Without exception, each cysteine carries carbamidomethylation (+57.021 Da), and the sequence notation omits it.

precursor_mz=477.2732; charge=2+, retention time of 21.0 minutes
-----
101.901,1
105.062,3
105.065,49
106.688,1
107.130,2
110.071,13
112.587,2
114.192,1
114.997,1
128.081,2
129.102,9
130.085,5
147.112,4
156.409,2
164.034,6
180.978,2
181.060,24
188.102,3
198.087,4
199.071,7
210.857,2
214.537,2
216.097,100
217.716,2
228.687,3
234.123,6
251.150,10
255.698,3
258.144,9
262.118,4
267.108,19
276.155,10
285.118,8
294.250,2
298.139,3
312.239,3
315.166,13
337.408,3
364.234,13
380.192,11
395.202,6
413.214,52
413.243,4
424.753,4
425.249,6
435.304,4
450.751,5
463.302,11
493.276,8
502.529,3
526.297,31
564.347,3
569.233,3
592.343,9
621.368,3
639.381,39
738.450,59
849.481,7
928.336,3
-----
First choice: SQVIIHEK (very strong)
Modifications: none
Precursor error: -2.4 ppm
Backbone bonds with an ion: 6 of 7
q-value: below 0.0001
Protein: AAA ATPase, central domain protein (Fjoh_3059, A5FFF0)
Residues: 299-306
Species: Flavobacterium johnsoniae
Stretches of unproven order: S1-Q2
Labelled peaks: 147.112 (y1), 276.155 (y2), 413.214 (y3), 526.297 (y4), 639.381 (y5), 738.450 (y6), 216.097 (b2), 315.166 (b3), 129.102 (y1-H2O), 130.085 (y1-NH3), 258.144 (y2-H2O), 395.202 (y3-H2O), 621.368 (y5-H2O), 849.481 (y7-NH3), 424.753 (y7-H2O++), 425.249 (y7-NH3++), 198.087 (b2-H2O), 199.071 (b2-NH3), 298.139 (b3-NH3), 188.102 (a2), 251.150 (internal IH), 267.108 (internal HE), 364.234 (internal IIH), 380.192 (internal IHE), 463.302 (internal VIIH), 493.276 (internal IIHE), 110.071 (imm(H))

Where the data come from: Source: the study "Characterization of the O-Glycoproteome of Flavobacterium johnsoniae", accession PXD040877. The biological material was derived from Flavobacterium johnsoniae UW101. The sample: strain: UW101; extract: SDS-PAGE gel bands, trypsin digest. Digestion protease: trypsin. The experiment used Orbitrap Fusion Lumos as its mass spectrometer.